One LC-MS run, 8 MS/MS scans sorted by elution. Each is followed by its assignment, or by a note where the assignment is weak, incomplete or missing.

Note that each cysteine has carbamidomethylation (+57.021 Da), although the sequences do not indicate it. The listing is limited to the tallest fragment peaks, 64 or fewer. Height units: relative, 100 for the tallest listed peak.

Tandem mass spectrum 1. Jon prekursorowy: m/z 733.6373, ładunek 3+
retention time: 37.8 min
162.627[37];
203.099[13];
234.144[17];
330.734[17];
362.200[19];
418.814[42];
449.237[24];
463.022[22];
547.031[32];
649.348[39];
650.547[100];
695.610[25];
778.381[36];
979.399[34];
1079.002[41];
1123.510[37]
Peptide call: KS[+79.9663]SSFEDTDTDQESLSGASK [unlikely] / KSSS[+79.9663]FEDTDTDQESLSGASK [unlikely] / KSS[+79.9663]SFEDTDTDQESLSGASK [unlikely] / KSSSFEDT[+79.9663]DTDQESLSGASK [unlikely]
Fragment annotation, taking the likeliest candidate: y2 (234.14) | y4 (362.20) | y5 (449.24) | y7 (649.35) | y8 (778.38) | b9-H3PO4 (979.40)

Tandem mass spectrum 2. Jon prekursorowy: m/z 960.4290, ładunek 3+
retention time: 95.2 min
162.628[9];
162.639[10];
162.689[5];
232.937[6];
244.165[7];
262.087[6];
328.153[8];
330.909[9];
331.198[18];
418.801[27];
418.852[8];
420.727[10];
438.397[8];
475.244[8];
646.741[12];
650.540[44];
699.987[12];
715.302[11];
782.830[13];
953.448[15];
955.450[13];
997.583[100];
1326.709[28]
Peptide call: TCNAS[+79.9663]CHNLNEATTNNPTEILLSPK [unlikely] / TCNASCHNLNEAT[+79.9663]TNNPTEILLSPK [unlikely] / TCNASCHNLNEATT[+79.9663]NNPTEILLSPK [unlikely] / T[+79.9663]CNASCHNLNEATTNNPTEILLSPK [unlikely]
Fragment annotation, taking the likeliest candidate: y2 (244.17) | b2 (262.09) | y3 (331.20) | y9 (997.58) | y12 (1326.71)

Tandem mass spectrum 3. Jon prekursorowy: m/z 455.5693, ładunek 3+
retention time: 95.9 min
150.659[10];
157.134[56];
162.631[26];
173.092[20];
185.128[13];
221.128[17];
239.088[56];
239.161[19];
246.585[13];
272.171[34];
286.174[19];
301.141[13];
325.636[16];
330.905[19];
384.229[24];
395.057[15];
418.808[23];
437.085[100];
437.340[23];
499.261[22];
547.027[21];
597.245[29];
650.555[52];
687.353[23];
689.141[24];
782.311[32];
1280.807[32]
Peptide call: AITALLGGAGTS[+79.9663]PR [likely] / AITALLGGAGT[+79.9663]SPR [unlikely]
Fragment annotation, taking the likeliest candidate: a2 (157.13) | b2 (185.13) | y2 (272.17) | b3 (286.17) | y6-H2O^2+ (325.64) | y5-H3PO4 (499.26) | y5 (597.25) | y8 (782.31)

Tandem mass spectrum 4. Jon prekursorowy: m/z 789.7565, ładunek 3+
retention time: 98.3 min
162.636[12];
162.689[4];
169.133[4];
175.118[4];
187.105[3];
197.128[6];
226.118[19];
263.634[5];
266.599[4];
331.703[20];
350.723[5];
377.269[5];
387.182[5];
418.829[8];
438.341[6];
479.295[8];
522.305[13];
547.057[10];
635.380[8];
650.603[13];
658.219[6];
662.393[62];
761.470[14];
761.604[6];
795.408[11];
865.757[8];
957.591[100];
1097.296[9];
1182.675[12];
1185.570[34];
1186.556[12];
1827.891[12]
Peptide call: VERPPS[+79.9663]PLSAAPQPVVPPVPPR [possible] / VERPPSPLS[+79.9663]AAPQPVVPPVPPR [unlikely]
Fragment annotation, taking the likeliest candidate: int(PV-CO) (169.13) | y1 (175.12) | int(PV) (197.13) | int(PQ) (226.12) | y6^2+ (331.70) | y9^2+ (479.30) | y6 (662.39) | y7 (761.47) | y9 (957.59) | b11 (1185.57)

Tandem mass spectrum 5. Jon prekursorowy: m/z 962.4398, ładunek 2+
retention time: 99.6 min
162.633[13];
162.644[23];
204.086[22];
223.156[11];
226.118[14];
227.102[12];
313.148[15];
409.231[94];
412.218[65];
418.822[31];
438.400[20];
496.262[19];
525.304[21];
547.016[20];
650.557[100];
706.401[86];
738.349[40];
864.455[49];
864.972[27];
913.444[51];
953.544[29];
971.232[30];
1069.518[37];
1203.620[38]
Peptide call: SPQVLYS[+79.9663]PVS[+79.9663]PLSPHR [likely] / SPQVLY[+79.9663]SPVS[+79.9663]PLSPHR [unlikely]
Fragment annotation, taking the likeliest candidate: int(PQ) (226.12) | b3 (313.15) | y3 (409.23) | b4 (412.22) | y4 (496.26) | b5 (525.30) | y6 (706.40) | precursor-H3PO4^2+ (913.44) | y9 (1069.52)

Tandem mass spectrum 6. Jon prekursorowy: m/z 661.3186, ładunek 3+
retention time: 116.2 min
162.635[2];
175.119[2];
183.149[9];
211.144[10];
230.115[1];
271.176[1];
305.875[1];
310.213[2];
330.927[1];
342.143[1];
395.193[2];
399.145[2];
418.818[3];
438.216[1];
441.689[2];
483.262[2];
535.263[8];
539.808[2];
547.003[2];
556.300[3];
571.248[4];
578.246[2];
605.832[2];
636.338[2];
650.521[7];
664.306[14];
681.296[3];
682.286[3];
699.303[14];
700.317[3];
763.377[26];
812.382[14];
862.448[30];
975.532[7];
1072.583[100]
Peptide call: TQS[+79.9663]SGQQIPLVVESCIR [possible] / TQSS[+79.9663]GQQIPLVVESCIR [possible] / T[+79.9663]QSSGQQIPLVVESCIR [unlikely]
Fragment annotation, taking the likeliest candidate: y1 (175.12) | int(IP-CO) (183.15) | int(IP) (211.14) | b2 (230.12) | y2-NH3 (271.18) | int(PLV) (310.21) | y4 (535.26) | b6-H3PO4 (571.25) | y5 (664.31) | b7-H3PO4 (699.30) | y6 (763.38) | b8-H3PO4 (812.38) | y7 (862.45) | y8 (975.53) | y9 (1072.58)

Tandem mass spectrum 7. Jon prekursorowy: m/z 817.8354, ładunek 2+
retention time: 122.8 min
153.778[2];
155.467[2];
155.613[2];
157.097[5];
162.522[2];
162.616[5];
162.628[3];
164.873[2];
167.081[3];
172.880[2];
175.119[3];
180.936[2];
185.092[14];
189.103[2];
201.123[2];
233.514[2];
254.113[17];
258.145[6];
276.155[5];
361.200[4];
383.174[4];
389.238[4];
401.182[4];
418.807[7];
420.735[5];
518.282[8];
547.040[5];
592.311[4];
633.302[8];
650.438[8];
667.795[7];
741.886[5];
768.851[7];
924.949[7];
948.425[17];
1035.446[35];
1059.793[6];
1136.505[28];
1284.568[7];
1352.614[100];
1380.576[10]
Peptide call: SPS[+79.9663]FTSEWDEIEK [likely] / S[+79.9663]PSFTSEWDEIEK [unlikely]
Fragment annotation, taking the likeliest candidate: a2 (157.10) | b2-H2O (167.08) | b2 (185.09) | b3-H3PO4 (254.11) | y2-H2O (258.15) | y2 (276.16) | y3 (389.24) | b4-H3PO4 (401.18) | y4 (518.28) | y5 (633.30) | precursor-H3PO4^2+ (768.85) | y7 (948.43) | y8 (1035.45) | y9 (1136.51) | y11-H3PO4 (1352.61)

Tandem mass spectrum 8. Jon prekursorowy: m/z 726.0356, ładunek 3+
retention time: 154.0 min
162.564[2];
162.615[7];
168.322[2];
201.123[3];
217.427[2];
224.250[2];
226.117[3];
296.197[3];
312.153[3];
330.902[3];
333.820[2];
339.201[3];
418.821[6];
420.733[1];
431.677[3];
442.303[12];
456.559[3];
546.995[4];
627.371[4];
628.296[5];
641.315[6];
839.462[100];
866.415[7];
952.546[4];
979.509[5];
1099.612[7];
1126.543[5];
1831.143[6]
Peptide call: SIS[+79.9663]IEEPQLFIPDNAPVVK [likely] / S[+79.9663]ISIEEPQLFIPDNAPVVK [unlikely]
Fragment annotation, taking the likeliest candidate: b2 (201.12) | int(PQ) (226.12) | int(PVV) (296.20) | int(PQL) (339.20) | y4 (442.30) | b6-H3PO4 (641.32) | y8 (839.46) | y9 (952.55) | b9-H3PO4 (979.51) | y10 (1099.61)

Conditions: Derived from Carassius carassius. Conditions of this sample: material: brain; extract: phosphopeptides (TiO2 enrichment). Digestion enzyme: trypsin. MS used: Q Exactive.